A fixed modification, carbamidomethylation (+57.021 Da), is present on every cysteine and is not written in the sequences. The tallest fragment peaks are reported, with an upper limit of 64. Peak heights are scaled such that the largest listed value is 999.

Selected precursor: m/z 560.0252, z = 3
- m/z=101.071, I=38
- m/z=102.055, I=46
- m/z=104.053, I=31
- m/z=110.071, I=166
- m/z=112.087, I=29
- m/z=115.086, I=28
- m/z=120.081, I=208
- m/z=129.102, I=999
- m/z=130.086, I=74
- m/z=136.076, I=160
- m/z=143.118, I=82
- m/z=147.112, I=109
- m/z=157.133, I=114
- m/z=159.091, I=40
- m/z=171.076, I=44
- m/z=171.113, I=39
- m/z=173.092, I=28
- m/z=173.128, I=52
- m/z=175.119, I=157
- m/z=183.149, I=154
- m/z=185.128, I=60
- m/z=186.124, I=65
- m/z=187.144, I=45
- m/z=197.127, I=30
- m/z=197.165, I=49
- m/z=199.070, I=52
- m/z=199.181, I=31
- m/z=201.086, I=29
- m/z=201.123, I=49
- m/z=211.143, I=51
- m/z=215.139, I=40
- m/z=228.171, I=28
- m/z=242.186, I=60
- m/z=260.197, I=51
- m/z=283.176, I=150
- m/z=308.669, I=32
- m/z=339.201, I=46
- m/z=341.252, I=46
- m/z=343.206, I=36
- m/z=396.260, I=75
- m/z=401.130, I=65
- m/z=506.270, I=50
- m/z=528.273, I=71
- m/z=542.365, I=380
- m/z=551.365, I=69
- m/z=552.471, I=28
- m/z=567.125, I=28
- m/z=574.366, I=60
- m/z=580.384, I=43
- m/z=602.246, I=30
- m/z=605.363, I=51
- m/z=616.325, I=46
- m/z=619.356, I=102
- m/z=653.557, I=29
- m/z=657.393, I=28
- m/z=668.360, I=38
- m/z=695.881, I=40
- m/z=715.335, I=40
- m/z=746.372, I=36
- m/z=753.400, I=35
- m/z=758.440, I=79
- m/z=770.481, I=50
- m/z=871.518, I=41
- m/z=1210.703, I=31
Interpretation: KVLKPIQLTDPGKIK - 0.99
Modifications: none | Theoretical neutral mass: 1677.0553 Da | Matched intensity: 40% | Bonds covered: 9 of 14 | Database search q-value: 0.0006 | From protein: RNA 3'-terminal phosphate cyclase-like protein (RCL1, Q9Y2P8) | Protein positions: 175-189 | Taxon: Homo sapiens
Ion assignments: 101.071 = immonium Q, 129.102 = y1-H2O, 130.086 = y1-NH3, 147.112 = y1, 211.143 = b2-NH3, 228.171 = b2, 242.186 = y2-H2O, 260.197 = y2, 341.252 = b3, 542.365 = y5, 605.363 = y11²⁺, 657.393 = y6, 758.440 = y7, 871.518 = y8

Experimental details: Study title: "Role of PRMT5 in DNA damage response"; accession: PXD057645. Derived from Homo sapiens. The proteins had been digested by trypsin. Mass spectrometer Orbitrap Exploris 240, fragmentation HCD.